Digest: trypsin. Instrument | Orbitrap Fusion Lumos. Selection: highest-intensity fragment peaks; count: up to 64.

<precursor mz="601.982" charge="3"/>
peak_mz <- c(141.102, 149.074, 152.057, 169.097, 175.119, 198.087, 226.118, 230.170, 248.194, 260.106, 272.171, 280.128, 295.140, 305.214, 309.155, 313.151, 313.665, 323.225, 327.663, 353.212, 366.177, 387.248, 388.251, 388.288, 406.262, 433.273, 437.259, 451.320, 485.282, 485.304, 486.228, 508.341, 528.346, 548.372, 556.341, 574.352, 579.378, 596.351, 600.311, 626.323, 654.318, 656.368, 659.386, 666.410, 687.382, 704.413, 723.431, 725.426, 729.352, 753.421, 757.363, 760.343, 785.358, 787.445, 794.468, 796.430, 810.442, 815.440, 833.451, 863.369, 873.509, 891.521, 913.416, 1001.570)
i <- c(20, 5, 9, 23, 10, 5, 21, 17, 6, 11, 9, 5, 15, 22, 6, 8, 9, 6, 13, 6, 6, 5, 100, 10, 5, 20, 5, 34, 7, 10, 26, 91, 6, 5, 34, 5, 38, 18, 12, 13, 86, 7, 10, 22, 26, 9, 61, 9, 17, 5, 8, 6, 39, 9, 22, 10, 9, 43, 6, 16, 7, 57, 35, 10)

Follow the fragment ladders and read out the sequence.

Neutral mass 1802.924 Da (precursor m/z 601.982, 3+).

Series: y; read from: C-terminus; start: water plus a proton (19.018):
y1 451.320: +432.302 = K(+304.21)
y2 508.341: +57.021 = G
y3 579.378: +71.037 = A
y4 666.410: +87.032 = S
y5 723.431: +57.021 = G
y6 794.468: +71.037 = A
y7 891.521: +97.053 = P
Final y -> MH+: 912.41 = a gap, left open

Stepping through the b ions from the N-terminus, beginning from a proton (1.007):
b1 486.228: +485.221 = T(+79.97) with the terminal +304.21
b3 654.318: +168.090 = a gap that could be A + P
b4 785.358: +131.040 = M
b5 913.416: +128.058 = Q

Together the steps give [+304.2071]-T[+79.9663](168.090 Da)MQPAGSAGK[+304.2071], with each open stretch written as its mass.

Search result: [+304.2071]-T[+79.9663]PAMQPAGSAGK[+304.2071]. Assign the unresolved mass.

Gap 168.090 -> PA (168.090)
Total: 1802.925 Da calculated, 1802.924 Da from the precursor.

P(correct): 99%
Labelled peaks: internal PA-CO (141.102), internal PA (169.097), internal QP (226.118), internal MQ (260.106), intact tag (305.214), internal PAGS (313.151), y5-H2O++ (353.212), y7-H2O++ (437.259), y1 (451.320), b2-H3PO4 (485.304), b1 (486.228), y2 (508.341), b3-H3PO4 (556.341), y3 (579.378), a3 (626.323), b3 (654.318), y4 (666.410), b4-H3PO4 (687.382), y5 (723.431), a4 (757.363), b4 (785.358), y6 (794.468), b5-H3PO4 (815.440), y7-H2O (873.509), y7 (891.521), b5 (913.416), y8-H2O (1001.570)